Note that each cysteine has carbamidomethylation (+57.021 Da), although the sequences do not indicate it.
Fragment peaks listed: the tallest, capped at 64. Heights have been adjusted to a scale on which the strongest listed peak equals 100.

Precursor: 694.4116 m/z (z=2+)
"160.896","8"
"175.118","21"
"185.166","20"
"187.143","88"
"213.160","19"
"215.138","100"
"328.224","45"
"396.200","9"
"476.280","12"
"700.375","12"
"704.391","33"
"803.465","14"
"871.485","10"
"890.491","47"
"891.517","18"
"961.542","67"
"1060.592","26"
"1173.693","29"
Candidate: TLLVASVVETVTR (99%)
Molecular formula: C61H110N16O20
Monoisotopic mass: 1386.8082 Da
Precursor mass error: +0.3 ppm
Intensity explained: 90%
Taxon: Mycobacterium tuberculosis
Precursor neutral mass: 1386.809 Da
Order not fixed by the main ion series: T1-L2, V8-E9, T10-T12
Peak assignments:
y1: 175.12
LV-CO internal: 185.17
a2: 187.14
LV internal: 213.16
b2: 215.14
b3: 328.22
y4: 476.28
y6: 704.39
y7: 803.47
y8: 890.49
y9: 961.54
y10: 1060.59
y11: 1173.69

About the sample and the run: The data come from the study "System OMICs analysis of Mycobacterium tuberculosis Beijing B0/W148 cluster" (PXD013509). Source organism: Mycobacterium tuberculosis. Sample conditions: material: cells; medium: Middlebrook 7H9 with OADC; extract: whole-cell lysate, in-gel trypsin digest. Proteolysis: trypsin. These spectra were measured on Q Exactive.